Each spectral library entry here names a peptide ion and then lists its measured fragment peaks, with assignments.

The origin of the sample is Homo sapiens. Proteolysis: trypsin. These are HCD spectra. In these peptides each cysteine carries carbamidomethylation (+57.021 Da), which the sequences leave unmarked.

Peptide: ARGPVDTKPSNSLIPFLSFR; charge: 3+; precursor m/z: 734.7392
101.072 3.38
120.081 13.35 <immonium F>
129.102 32.08
130.066 3.43
136.076 16.82
147.113 4.82
175.120 12.34 <y1>
187.144 9.42
215.140 4.17
227.174 3.11 <LI internal>
249.161 11.45
277.156 3.13
278.158 3.34
302.352 7.55
302.391 4.44
378.201 2.97
383.719 3.87 <y6 2+>
481.293 3.15 <b5>
499.256 4.12 <PSNSL internal>
515.276 14.16
562.297 3.96 <b11 2+>
596.318 26.51 <b6>
606.317 3.35
612.344 3.23
630.841 5.55
640.349 3.09
644.847 3.45
648.362 4.77
653.358 13.98 <b13-H2O 2+>
653.849 11.94 <b13-NH3 2+>
662.359 19.21 <b13 2+>
689.388 15.29 <y12 2+>
697.369 13.43 <b7>
701.391 4.46
704.907 11.50
710.387 3.89 <b14-NH3 2+>
714.392 4.48
718.901 25.27 <b14 2+>
722.688 4.38
723.040 4.41
725.377 4.07
728.743 12.58 <parent-H2O 3+>
729.066 10.85 <parent-NH3 3+>
743.376 3.23
766.427 100.00 <y6>
803.956 10.23 <y14 2+>
825.456 28.87 <b8>
856.478 3.10
879.509 21.69 <y7>
926.486 3.14
976.427 11.61
988.031 3.39 <y18 2+>
992.598 13.08 <y8>
1079.634 5.19 <y9>
1089.505 3.95
1190.552 9.44
1193.666 5.04 <y10>
1227.694 3.30
1264.210 3.07
1377.766 9.86 <y12>
1436.778 3.04 <b14>
1993.415 3.19
2246.516 3.26
2254.746 4.18
Estimated confidence: secure

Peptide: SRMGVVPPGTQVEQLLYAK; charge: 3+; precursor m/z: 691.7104
101.071 13.68 <immonium Q>
102.055 6.97 <immonium E>
110.071 16.48
120.081 26.42
129.102 17.40 <y1-H2O>
130.086 23.56 <y1-NH3>
136.075 28.30 <immonium Y>
137.116 7.32
147.113 18.64 <y1>
153.102 10.68
157.097 6.44 <GV internal>
169.097 7.88
175.107 10.47
175.119 6.36
183.149 6.55
187.144 26.00
196.766 8.27
200.139 6.77 <y2-H2O>
201.105 10.31
201.123 6.24 <y2-NH3>
203.102 6.41
215.139 11.30
218.150 13.12 <y2>
228.134 6.09 <QV internal>
235.118 8.91
258.108 8.24 <EQ internal>
335.170 6.76
344.127 6.40
353.181 9.48 <PPGT internal>
364.198 6.57 <b7 2+>
381.212 19.71 <y3>
481.240 6.38 <PPGTQ internal>
494.295 8.63 <y4>
503.276 12.60 <a5>
512.271 10.11
531.270 25.83 <b5>
556.259 9.82
575.781 7.50
599.302 16.75
602.343 49.51 <a6>
607.378 6.24 <y5>
628.323 6.28
630.338 100.00 <b6>
635.848 7.82
699.312 13.55
712.386 6.29
713.389 9.02 <y13-H2O 2+>
713.888 9.83 <y13-NH3 2+>
722.395 20.98 <y13 2+>
812.392 17.41
817.430 8.44
826.430 6.34
864.482 15.44 <y7>
881.463 8.46 <b9>
911.463 10.81
950.494 6.51
963.550 12.10 <y8>
1031.561 7.90
1040.502 12.89
1102.599 7.65
1124.544 7.39
1168.562 10.46
1173.635 7.89
1346.729 6.47 <y12>
Estimated confidence: secure

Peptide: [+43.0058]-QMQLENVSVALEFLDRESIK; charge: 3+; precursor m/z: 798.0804
120.080 15.77 <immonium F>
129.066 14.03
129.102 40.41 <y1-H2O>
130.086 17.04 <y1-NH3>
136.075 19.25
144.077 36.25 <a1>
147.113 24.51 <y1>
167.081 9.45
172.071 100.00 <b1>
173.128 8.19 <SI-CO internal>
175.119 20.59
186.123 15.53 <NV-CO internal>
197.128 12.37
201.123 8.56 <SI internal>
210.087 37.57
213.087 12.61
214.118 9.55 <NV internal>
214.154 9.22 <QL-CO internal>
215.139 9.93 <LE-CO internal>
226.082 9.86 <EN-H2O internal>
242.149 12.24 <QL internal>
243.080 9.37
243.133 21.59 <LE internal>
244.092 23.89 <EN internal>
258.090 30.13
258.144 9.95 <SVA internal>
260.106 33.67 <MQ internal>
260.197 12.10 <y2>
283.139 10.09
286.085 24.19 <b2-NH3>
303.112 33.76 <b2>
312.155 10.25
343.160 10.72 <ENV internal>
347.227 9.96 <y3>
357.176 23.67 <LEN internal>
366.140 9.17
371.137 13.16
373.190 12.73 <MQL internal>
394.171 7.53
412.182 10.61
414.143 24.05 <b3-NH3>
507.259 8.35
535.298 22.08
567.273 8.42
632.371 26.44 <y5>
747.396 11.41 <y6>
753.910 27.22 <y13 2+>
803.445 13.62 <y14 2+>
860.469 27.25
915.979 8.34 <y16-H2O 2+>
924.987 29.64 <y16 2+>
981.528 24.08 <y17 2+>
1007.549 36.82 <y8>
1037.045 10.21 <y18-NH3 2+>
1045.566 7.79 <y18 2+>
1111.077 18.43 <y19 2+>
1118.584 10.18 <y9-H2O>
1136.592 29.69 <y9>
1249.676 34.57 <y10>
1320.714 72.22 <y11>
1419.783 25.54 <y12>
1506.813 69.82 <y13>
1605.883 13.29 <y14>
1719.933 8.60 <y15>
Estimated confidence: secure

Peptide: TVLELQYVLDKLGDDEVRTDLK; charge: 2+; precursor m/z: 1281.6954
173.128 41.55 <a2>
201.123 67.62 <b2>
215.139 8.30 <LE-CO internal>
242.150 19.51 <LQ internal>
243.134 49.20 <LE internal>
260.196 8.40 <y2>
292.129 9.39 <QY internal>
296.197 8.27 <b3-H2O>
314.207 55.01 <b3>
342.202 9.24 <VLE internal>
353.182 8.23 <ELQ-H2O internal>
356.218 20.95 <LEL internal>
371.192 17.62 <ELQ internal>
391.197 10.58 <QYV internal>
405.212 13.94 <LQY internal>
415.254 16.50 <a4>
425.239 29.40 <b4-H2O>
443.249 100.00 <b4>
484.276 14.77 <LELQ internal>
504.280 8.86 <LQYV internal>
528.338 14.77 <a5>
534.255 9.56 <ELQY internal>
538.323 27.09 <b5-H2O>
556.333 36.19 <b5>
573.360 8.75
632.373 12.17 <y5>
647.338 9.51
666.381 15.64 <b6-H2O>
684.392 25.26 <b6>
731.439 29.26 <y6>
746.407 8.87
829.446 21.07 <b7-H2O>
847.458 30.77 <b7>
860.482 45.27 <y7>
928.513 7.70 <b8-H2O>
940.490 8.30
946.523 12.60 <b8>
975.509 52.98 <y8>
995.511 11.37 <y17-NH3 2+>
1004.523 9.13
1019.462 9.18
1060.558 12.35 <y18 2+>
1090.535 9.46 <y9>
1129.548 11.80 <y10-H2O>
1147.557 61.89 <y10>
1152.089 14.51 <b20 2+>
1181.626 11.44 <y20 2+>
1260.641 58.74 <y11>
1272.682 12.49 <parent-H2O 2+>
1273.181 23.27 <parent-NH3 2+>
1357.657 11.07
1370.722 8.50 <y12-H2O>
1388.735 85.73 <y12>
1415.812 12.22 <b12>
1485.754 7.76 <y13-H2O>
1488.756 8.53
1503.763 53.81 <y13>
1587.842 9.75
1598.835 9.81 <y14-H2O>
1616.846 72.89 <y14>
1619.787 8.02
1715.915 41.49 <y15>
1878.978 35.73 <y16>
1990.017 11.49 <y17-NH3>
Estimated confidence: secure

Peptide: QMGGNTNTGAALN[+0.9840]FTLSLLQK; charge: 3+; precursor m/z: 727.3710
157.134 16.46 <AL-CO internal>
159.092 22.88
167.082 18.12
173.129 17.82 <LS-CO internal>
175.119 27.17
185.129 14.83 <AL internal>
201.124 26.95 <LS internal>
215.139 16.91 <TL internal>
216.098 14.18 <NT internal>
226.119 25.05
229.118 18.07 <LN[+0.9840] internal>
242.150 13.05 <LQ internal>
243.134 14.89
257.161 16.94 <y2-H2O>
258.145 26.32 <y2-NH3>
275.172 22.72 <y2>
300.157 18.46 <ALN[+0.9840] internal>
325.187 16.50
385.155 13.04
388.256 32.71 <y3>
393.665 16.33
413.170 19.19
413.666 13.65
422.174 48.32
431.180 14.47
458.189 13.53
466.695 20.04
501.338 28.71 <y4>
509.260 16.49
515.332 13.37
549.823 20.36
554.813 29.47
563.817 97.22
588.374 58.25 <y5>
599.354 16.67
613.351 89.21
628.412 16.41
641.329 15.33
659.338 14.04
661.390 28.59
669.893 25.05
701.456 56.69 <y6>
758.459 14.01
764.369 16.50
774.476 28.44
802.507 64.40 <y7>
844.328 14.53 <b9-NH3>
861.354 15.42 <b9>
888.517 14.37
898.342 14.00
914.378 21.28 <b10-H2O>
915.363 23.72 <b10-NH3>
932.398 13.33 <b10>
949.575 53.61 <y8>
971.550 13.75
985.419 25.02 <b11-H2O>
986.394 22.60 <b11-NH3>
989.570 38.28
1003.425 26.00 <b11>
1064.600 100.00 <y9>
1126.620 13.93
1177.685 34.64 <y10>
1231.547 14.38 <b13>
1248.719 16.80 <y11>
Estimated confidence: secure